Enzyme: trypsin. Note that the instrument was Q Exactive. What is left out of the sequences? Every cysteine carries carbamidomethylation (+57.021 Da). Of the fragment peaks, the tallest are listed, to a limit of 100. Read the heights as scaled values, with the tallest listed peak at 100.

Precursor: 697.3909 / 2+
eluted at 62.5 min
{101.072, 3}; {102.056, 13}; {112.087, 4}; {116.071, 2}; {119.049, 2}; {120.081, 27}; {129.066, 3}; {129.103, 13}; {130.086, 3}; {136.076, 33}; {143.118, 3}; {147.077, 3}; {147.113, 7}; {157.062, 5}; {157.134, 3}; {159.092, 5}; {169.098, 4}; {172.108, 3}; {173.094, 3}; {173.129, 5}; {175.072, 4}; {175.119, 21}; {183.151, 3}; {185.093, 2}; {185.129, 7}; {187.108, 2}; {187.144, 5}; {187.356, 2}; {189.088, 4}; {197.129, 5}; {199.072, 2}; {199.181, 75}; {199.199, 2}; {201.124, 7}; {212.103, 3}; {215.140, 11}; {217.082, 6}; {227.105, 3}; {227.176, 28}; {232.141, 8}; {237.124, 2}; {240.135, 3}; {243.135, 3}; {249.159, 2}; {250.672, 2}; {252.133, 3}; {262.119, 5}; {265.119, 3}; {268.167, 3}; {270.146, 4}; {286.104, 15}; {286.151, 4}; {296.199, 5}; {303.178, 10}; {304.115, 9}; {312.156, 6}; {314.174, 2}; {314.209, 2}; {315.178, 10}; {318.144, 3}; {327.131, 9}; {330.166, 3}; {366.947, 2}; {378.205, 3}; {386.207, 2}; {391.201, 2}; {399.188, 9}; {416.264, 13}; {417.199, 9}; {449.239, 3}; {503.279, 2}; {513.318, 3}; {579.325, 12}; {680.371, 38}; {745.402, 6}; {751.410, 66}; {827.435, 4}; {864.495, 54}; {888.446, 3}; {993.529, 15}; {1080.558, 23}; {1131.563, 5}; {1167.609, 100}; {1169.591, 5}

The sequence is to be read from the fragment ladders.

Precursor at m/z 697.3909 and 2+, hence neutral mass 1392.767 Da.

y series from the C-terminal end, starting value H2O + H+ (19.018):
y1 175.119: +156.101 = R
y2 232.141: +57.022 = G
y3 303.178: +71.037 = A
y4 416.264: +113.086 = L/I
y5 579.325: +163.061 = Y
y6 680.371: +101.046 = T
y7 751.410: +71.039 = A
y8 864.495: +113.085 = L/I
y9 993.529: +129.034 = E
y10 1080.558: +87.029 = S
y11 1167.609: +87.051 = S
MH+ - last y ion: 226.17 = a mass that would fit L/I + L/I

Start at 1.007 (a proton) and follow the b series from the N-terminus:
b2 227.176: +226.169 = a mass that would fit L/I + L/I
b3 314.209: +87.033 = S

The steps fix [226.169]SSELATYLAGR, where a mass stands for residues that they leave open. L stands for leucine or isoleucine, which have the same mass.

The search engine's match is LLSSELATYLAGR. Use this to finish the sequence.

226.169 = LL (calculated 226.168)
Calculated mass 1392.761 Da; observed 1392.767 Da.

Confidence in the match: almost certain
Fragment matches: y11 1167.609, a2 199.181, y7 751.410, y8 864.495, y6 680.371, immonium Y 136.076, b2 227.176, y10 1080.558, y1 175.119, y9 993.529, int. SSE-H2O 286.104, immonium E 102.056, y4 416.264, y5 579.325, int. EL-CO 215.140, y3 303.178, int. SSE 304.115, int. LSSE 417.199, y2 232.141, int. LA 185.129, int. LS 201.124, int. SE 217.082, int. SEL-H2O 312.156, b3-H2O 296.199, int. LS-CO 173.129, int. SS-H2O 157.062, y3-NH3 286.151, int. SE-CO 189.088, int. SS 175.072, immonium R-NH3 112.087, int. TY 265.119, int. LA-CO 157.134, int. EL 243.135, int. SEL 330.166, int. AG 129.066, int. AT 173.094, int. SS-CO 147.077, int. LATY 449.239, int. TYL 378.205, int. AG-CO 101.072, int. ELA 314.174, int. SE-H2O 199.072, b3 314.209, int. TY-CO 237.124